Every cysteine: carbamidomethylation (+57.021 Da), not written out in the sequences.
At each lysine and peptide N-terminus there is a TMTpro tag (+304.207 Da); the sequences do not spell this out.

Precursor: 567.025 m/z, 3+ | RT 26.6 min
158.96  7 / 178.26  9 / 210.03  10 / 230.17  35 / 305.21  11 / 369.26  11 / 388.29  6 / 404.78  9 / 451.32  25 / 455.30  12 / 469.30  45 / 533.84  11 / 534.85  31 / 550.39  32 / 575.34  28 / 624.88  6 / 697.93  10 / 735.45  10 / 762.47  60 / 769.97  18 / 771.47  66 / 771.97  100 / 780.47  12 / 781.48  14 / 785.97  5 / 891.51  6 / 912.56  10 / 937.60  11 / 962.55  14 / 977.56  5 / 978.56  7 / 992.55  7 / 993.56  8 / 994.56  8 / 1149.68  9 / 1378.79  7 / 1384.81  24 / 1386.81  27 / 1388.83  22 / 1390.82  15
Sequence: KAEPDVK - 0.70
Precursor neutral mass: 1698.053 Da
Labelled peaks: y1 (451.32), y2 (550.39), y4 (762.47), y5 (891.51), y6 (962.55), b1^2 (369.26), b2^2 (404.78), b3 (937.60), b3^2 (469.30), b5 (1149.68), b5^2 (575.34), b6^2 (624.88), cleaved tag (305.21)

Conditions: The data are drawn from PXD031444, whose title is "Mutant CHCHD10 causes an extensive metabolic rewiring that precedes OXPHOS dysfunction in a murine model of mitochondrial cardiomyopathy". Sampled organism(s): Mus musculus. Experimental condition: material: heart. Protease: trypsin. Recorded with HCD fragmentation (instrument: Orbitrap Fusion Lumos).